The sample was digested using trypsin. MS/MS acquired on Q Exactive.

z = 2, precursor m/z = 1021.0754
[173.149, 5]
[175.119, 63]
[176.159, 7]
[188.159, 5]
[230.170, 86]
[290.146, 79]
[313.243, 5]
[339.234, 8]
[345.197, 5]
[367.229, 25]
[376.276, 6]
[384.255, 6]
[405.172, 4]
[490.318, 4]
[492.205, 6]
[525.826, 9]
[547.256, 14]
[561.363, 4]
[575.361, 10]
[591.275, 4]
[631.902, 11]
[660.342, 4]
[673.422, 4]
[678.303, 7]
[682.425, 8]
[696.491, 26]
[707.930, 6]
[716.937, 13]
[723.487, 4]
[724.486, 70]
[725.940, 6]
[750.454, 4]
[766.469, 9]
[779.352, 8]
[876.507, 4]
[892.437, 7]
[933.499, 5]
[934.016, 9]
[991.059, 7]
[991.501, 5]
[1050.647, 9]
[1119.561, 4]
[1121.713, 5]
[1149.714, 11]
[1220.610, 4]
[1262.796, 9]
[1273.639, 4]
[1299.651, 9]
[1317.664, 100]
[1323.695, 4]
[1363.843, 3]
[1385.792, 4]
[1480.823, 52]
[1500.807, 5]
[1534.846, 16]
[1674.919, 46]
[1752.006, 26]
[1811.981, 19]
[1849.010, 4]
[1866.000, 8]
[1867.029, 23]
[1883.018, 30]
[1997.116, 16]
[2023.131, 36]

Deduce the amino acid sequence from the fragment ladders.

Neutral precursor mass: 2040.136 Da, from m/z 1021.0754 at charge 2+.

y series | from C-terminus | start H2O + H+ (19.018):
y1 175.119: +156.101 = R
y2 290.146: +115.027 = D
y3 405.172: +115.026 = D
y4 492.205: +87.033 = S
y5 591.275: +99.070 = V
y6 678.303: +87.028 = S
y7 779.352: +101.049 = T
y8 892.437: +113.085 = L/I
y9 991.501: +99.064 = V
y10 1119.561: +128.060 = Q
y11 1220.610: +101.049 = T
y12 1317.664: +97.054 = P
y13 1674.919: +357.255 = K(+229.16)
What remains between the final y ion and the whole peptide (MH+)? 366.22 = H with the terminal +229.16

b ladder (N-terminus first), start = proton (1.007):
b1 367.229: +366.222 = H with the terminal +229.16
b2 724.486: +357.257 = K(+229.16)
b ion 1050.647: +326.161 = a gap, left open
b ion 1149.714: +99.067 = V
b ion 1262.796: +113.082 = L/I
b ion 1363.843: +101.047 = T
b ion 1752.006: +388.163 = a gap, left open
b ion 1867.029: +115.023 = D
Final b -> MH+ less water: 156.10 = R

The spectrum is assigned to (+229.16)-HK(+229.16)PTQVITSVSDDR, calculated mass 2040.137 Da. The mass differences alone cannot distinguish L from I.

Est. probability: 99%
Matched peaks: y1 (175.119) | intact tag (230.170) | y2 (290.146) | a1 (339.234) | b1 (367.229) | y3 (405.172) | y4 (492.205) | y5 (591.275) | b7(2+) (631.902) | b8-H2O(2+) (673.422) | y6 (678.303) | b8(2+) (682.425) | a2 (696.491) | b9-H2O(2+) (716.937) | b2 (724.486) | b9(2+) (725.940) | b10-H2O(2+) (766.469) | y7 (779.352) | b12(2+) (876.507) | y8 (892.437) | b13(2+) (934.016) | y9 (991.501) | b5 (1050.647) | y10 (1119.561) | a6 (1121.713) | b6 (1149.714) | y11 (1220.610) | b7 (1262.796) | y12-H2O (1299.651) | y12 (1317.664) | b8 (1363.843) | y13 (1674.919) | b12 (1752.006) | b13-H2O (1849.010) | b13 (1867.029)